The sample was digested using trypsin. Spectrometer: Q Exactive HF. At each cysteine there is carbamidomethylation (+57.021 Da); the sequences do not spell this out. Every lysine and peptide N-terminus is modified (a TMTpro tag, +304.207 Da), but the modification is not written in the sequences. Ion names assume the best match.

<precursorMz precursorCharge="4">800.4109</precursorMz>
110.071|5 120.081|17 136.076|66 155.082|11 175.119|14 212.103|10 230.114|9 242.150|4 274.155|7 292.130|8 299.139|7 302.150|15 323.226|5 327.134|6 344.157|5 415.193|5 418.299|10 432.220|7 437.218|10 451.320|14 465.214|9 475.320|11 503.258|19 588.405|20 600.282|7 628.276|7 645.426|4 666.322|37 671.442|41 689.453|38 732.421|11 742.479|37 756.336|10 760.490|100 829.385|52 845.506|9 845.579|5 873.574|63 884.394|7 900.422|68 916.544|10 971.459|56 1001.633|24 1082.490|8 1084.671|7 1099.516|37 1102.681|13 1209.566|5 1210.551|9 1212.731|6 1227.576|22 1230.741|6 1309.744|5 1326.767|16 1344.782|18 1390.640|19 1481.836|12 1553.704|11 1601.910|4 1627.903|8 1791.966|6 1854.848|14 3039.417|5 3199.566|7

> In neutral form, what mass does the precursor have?
3197.614 Da, where the mass equals 4 times (m/z − 1.00728).

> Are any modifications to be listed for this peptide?
None.

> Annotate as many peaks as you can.
y1 175.12
y3 432.22
y4 503.26
y5 666.32
y6 829.39
y6²⁺ 415.19
y7 900.42
y8 971.46
y9 1099.52
y10 1227.58
y11 1390.64
y12 1553.70
y15 1854.85
b1 418.30
b2 475.32
b3 588.41
b4 689.45
b5 760.49
b6 873.57
b7 1001.63
b8 1102.68
b9 1230.74
b10 1344.78
y9-NH3 1082.49
y10-H2O 1209.57
y10-NH3 1210.55
b4-H2O 671.44
b5-H2O 742.48
b8-H2O 1084.67
b9-H2O 1212.73
b10-H2O 1326.77
b12-NH3 1481.84
b13-H2O 1627.90
b14-NH3 1791.97
a6 845.58
PG internal 155.08
NP internal 212.10
QT internal 230.11
IQ internal 242.15
YQ internal 292.13
YY-CO internal 299.14
PGF internal 302.15
YY internal 327.13
TQN internal 344.16
PGFY internal 465.21
PGFYY internal 628.28
PGFYYQ internal 756.34
imm(F) 120.08
imm(Y) 136.08

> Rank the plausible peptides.
LGLTAIQTQNPGFYYQQAAYYAQER [confident]

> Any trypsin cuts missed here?
No missed cleavages.